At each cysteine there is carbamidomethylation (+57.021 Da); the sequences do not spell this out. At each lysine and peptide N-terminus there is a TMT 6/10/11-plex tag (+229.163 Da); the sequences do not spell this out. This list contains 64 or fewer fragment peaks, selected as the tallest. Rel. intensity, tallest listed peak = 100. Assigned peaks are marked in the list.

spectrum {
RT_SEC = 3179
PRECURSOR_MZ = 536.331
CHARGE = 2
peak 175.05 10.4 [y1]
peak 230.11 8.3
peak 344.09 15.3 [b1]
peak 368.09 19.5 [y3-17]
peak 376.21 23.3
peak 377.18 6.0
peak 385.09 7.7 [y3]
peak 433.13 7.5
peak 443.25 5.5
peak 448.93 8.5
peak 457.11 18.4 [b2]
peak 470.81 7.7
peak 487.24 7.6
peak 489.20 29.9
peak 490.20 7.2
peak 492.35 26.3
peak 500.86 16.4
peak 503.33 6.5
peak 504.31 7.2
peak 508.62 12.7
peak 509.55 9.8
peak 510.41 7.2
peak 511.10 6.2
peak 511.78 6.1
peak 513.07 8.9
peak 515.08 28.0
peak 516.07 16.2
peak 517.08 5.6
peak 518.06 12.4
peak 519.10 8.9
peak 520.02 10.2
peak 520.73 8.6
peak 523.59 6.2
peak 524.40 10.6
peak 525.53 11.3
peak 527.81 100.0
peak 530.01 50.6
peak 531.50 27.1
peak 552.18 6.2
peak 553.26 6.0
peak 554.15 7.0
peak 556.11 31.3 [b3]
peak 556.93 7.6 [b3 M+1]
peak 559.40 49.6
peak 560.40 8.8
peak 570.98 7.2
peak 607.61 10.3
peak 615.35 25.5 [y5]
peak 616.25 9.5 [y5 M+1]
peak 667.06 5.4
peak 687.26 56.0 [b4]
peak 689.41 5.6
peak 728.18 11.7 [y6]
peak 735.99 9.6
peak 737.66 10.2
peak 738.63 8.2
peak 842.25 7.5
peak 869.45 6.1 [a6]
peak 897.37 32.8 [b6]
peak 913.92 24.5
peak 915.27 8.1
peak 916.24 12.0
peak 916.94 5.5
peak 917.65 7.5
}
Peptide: NLVMPLR
Confidence: 95%
PTMs: only the fixed ones | Chemical formula: C45[13C]4H87N12[15N]O11S | Monoisotopic mass: 1070.6473 Da | Share of listed intensity explained: 26% | From protein: Calcium-activated potassium channel subunit alpha-1 (Kcnma1, Q08460) | Measured neutral mass: 1070.647 Da

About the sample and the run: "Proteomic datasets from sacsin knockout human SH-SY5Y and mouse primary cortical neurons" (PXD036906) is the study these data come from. organism=Mus musculus. Digested with trypsin. Dissociation method: CID. Fragment tolerance: 0.5 m/z.